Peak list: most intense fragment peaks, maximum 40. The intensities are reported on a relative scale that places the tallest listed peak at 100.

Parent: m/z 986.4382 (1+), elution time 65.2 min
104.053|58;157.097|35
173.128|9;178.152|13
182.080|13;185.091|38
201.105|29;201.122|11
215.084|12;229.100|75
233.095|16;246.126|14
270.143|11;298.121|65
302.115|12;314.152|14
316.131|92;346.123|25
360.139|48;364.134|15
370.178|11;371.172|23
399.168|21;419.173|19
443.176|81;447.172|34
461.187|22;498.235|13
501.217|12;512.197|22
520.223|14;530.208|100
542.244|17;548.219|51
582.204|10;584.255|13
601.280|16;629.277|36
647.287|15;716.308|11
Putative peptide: SPMMTVSAY (probable)
Elemental formula: C42H67N9O14S2
Precursor mass error: +6.1 ppm
Share of listed intensity explained: 66%
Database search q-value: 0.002
Residues the ladder does not order: S1-P2, S7-A8
Explained peaks:
y(1): 182.080
b(2): 185.091
b(3): 316.131
b(4): 447.172
b(5): 548.219
b(6): 647.287
b(5)-H2O: 530.208
b(6)-H2O: 629.277
b(7)-H2O: 716.308
a(2): 157.097
a(5): 520.223
int. TV-CO: 173.128
int. PM-CO: 201.105
int. TV: 201.122
int. MT-H2O: 215.084
int. PM: 229.100
int. MT: 233.095
int. MMT-H2O: 346.123
int. PMM: 360.139
int. MMT: 364.134
int. PMMT: 461.187
imm M: 104.053

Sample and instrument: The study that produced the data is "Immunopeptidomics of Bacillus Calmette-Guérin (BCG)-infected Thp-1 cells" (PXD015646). Conditions of this sample: organism: Homo sapiens infected with Mycobacterium bovis BCG; strain: THP-1; material: macrophage-like cells (PMA-differentiated); treatment: infection with BCG-GFP; extract: HLA class I-bound peptides (W6/32 immunoprecipitation); fraction: pooled odd HPLC fractions. Peptides analyzed as is, no protease digest. Instrument of acquisition: Orbitrap Fusion Lumos.